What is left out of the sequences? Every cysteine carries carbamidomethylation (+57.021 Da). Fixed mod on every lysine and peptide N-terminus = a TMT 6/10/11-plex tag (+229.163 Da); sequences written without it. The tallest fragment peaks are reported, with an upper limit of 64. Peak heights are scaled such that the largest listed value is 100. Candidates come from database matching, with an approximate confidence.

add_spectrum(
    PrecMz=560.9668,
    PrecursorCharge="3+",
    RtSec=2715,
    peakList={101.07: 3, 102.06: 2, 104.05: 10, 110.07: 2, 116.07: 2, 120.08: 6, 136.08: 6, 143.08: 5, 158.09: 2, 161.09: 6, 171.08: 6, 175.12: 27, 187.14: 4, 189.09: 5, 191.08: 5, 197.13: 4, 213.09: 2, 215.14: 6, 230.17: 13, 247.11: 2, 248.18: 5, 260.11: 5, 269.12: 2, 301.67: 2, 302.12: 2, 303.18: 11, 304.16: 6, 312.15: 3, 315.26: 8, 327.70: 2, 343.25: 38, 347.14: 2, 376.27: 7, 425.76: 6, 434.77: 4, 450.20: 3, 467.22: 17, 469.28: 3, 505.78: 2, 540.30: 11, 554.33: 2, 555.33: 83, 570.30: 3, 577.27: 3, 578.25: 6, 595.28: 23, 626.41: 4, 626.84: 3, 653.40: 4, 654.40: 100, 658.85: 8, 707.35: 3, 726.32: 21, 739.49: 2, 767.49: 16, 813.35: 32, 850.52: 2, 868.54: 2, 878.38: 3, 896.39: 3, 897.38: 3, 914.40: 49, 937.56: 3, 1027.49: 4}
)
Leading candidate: IPDVITSMQYER
Certainty: 99%
Could also be: -
PTMs: only the fixed ones
Formula: C71[13C]4H122N17[15N]O23S
Theoretical neutral mass: 1679.8755 Da
Intensity explained: 83%
Cleavages seen: 10 of 11
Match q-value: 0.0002
Species: Oceanidesulfovibrio marinus
Annotation: Q immonium (101.07) | E immonium (102.06) | M immonium (104.05) | Y immonium (136.08) | y1-NH3 (158.09) | internal TS-CO (161.09) | internal TS-H2O (171.08) | y1 (175.12) | internal IT-CO (187.14) | internal TS (189.09) | internal IT-H2O (197.13) | internal PD (213.09) | internal IT (215.14) | cleaved tag (230.17) | internal MQ (260.11) | y2 (304.16) | internal PDV (312.15) | a1 (315.26) | b1 (343.25) | internal SMQ (347.14) | y3-NH3 (450.20) | y3 (467.22) | b3 (555.33) | y4-H2O (577.27) | y4-NH3 (578.25) | y4 (595.28) | a4 (626.41) | b4 (654.40) | y5 (726.32) | a5 (739.49) | b5 (767.49) | y6 (813.35) | b6-H2O (850.52) | b6 (868.54) | y7-H2O (896.39) | y7-NH3 (897.38) | y7 (914.40) | b7-H2O (937.56) | y8 (1027.49)

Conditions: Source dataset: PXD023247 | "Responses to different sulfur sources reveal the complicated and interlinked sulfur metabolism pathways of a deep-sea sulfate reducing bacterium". This sample is of Oceanidesulfovibrio marinus origin. Recorded for this sample: run type: fraction series; strain: CS1; material: cells. The sample was digested using trypsin. Spectra were recorded on Q Exactive Plus using HCD fragmentation.